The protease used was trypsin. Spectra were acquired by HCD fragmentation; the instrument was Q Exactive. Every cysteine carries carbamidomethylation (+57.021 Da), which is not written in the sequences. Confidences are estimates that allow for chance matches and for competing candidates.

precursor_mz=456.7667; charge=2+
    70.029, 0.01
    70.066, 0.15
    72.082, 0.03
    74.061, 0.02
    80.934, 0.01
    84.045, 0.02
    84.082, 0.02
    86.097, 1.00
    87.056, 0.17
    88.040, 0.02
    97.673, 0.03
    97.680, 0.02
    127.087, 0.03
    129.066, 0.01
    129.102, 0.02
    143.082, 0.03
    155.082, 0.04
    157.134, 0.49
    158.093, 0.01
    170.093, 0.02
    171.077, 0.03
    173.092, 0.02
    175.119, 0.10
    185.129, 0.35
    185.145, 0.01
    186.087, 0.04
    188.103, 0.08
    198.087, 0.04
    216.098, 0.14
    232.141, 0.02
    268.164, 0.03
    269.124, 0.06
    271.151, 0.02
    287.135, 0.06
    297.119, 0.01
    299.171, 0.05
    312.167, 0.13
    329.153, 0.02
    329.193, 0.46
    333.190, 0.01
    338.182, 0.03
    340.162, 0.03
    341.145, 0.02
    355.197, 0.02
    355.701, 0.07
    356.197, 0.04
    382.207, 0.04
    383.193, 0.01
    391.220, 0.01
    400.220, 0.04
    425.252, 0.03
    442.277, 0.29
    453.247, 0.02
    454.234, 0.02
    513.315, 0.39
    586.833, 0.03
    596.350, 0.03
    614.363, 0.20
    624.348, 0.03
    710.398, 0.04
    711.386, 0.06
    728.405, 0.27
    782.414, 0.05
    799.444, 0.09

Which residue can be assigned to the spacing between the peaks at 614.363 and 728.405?
Gap 114.042: asparagine (N), residue mass 114.043.

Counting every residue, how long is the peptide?
9 residues in total.

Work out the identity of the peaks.
y1 = 175.119, y2 = 232.141, y3 = 329.193, y4 = 442.277, y5 = 513.315, y6 = 614.363, y7 = 728.405, y8 = 799.444, b2 = 185.129, b3 = 299.171, b4 = 400.220, y1-NH3 = 158.093, y3-NH3 = 312.167, y4-NH3 = 425.252, y6-H2O = 596.350, y7-H2O = 710.398, y7-NH3 = 711.386, y7-H2O++ = 355.701, y7-NH3++ = 356.197, y8-NH3 = 782.414, y8-H2O++ = 391.220, b4-H2O = 382.207, b4-NH3 = 383.193, b5-H2O = 453.247, b5-NH3 = 454.234, a2 = 157.134, int(PG-CO) = 127.087, int(PG) = 155.082, int(TA) = 173.092, int(AN) = 186.087, int(NT-CO) = 188.103, int(NT-H2O) = 198.087, int(NT) = 216.098, int(LPG) = 268.164, int(ANT-H2O) = 269.124, int(ANT) = 287.135, imm(P) = 70.066, imm(T) = 74.061, imm(L/I) = 86.097, imm(N) = 87.056

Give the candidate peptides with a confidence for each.
LANTALPGR
Certainty: confident, 99%
Alternatives: -

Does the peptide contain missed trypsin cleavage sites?
None.